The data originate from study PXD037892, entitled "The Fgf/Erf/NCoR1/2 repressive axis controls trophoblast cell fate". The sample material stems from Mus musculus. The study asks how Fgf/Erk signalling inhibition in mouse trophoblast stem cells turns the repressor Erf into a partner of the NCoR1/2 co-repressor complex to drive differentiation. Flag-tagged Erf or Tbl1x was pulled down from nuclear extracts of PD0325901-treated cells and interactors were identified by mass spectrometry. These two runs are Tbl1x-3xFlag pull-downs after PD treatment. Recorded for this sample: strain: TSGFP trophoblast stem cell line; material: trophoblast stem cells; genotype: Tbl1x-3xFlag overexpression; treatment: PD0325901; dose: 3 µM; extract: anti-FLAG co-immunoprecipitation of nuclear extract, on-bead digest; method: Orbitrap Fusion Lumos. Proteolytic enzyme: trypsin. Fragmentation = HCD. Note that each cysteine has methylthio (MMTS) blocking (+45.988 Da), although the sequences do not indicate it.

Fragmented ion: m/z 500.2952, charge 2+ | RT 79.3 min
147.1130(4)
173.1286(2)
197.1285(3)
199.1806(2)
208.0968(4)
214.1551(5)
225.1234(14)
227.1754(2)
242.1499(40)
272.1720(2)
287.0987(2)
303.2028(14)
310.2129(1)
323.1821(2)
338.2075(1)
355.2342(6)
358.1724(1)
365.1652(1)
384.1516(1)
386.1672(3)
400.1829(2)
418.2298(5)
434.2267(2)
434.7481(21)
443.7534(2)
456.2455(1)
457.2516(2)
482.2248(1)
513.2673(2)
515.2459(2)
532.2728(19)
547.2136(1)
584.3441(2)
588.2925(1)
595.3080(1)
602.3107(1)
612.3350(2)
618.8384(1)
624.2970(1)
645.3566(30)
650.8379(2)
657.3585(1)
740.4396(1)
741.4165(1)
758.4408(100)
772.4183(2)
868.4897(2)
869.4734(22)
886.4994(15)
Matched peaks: 147.1130 y1+; 303.2028 y3+; 418.2298 y4+; 532.2728 y5+; 645.3566 y6+; 323.1821 y6++; 758.4408 y7+; 886.4994 y8+; 443.7534 y8++; 242.1499 b2+; 355.2342 b3+; 515.2459 y5-NH3+; 741.4165 y7-NH3+; 868.4897 y8-H2O+; 869.4734 y8-NH3+; 434.7481 y8-H2O++; 225.1234 b2-NH3+; 338.2075 b3-NH3+; 214.1551 a2+; 199.1806 int LI-CO; 227.1754 int LI; 287.0987 int NDG; 386.1672 int NDGV; 400.1829 int INDG; 456.2455 int LIND
Candidate: IQLINDGVK - 99%
Error: -0.2 ppm; Share of listed intensity explained: 89%; Protein: Proliferation marker protein Ki-67 (Mki67, E9PVX6); Species: Mus musculus; Observed mass: 998.576 Da; Order taken from the database: G7-V8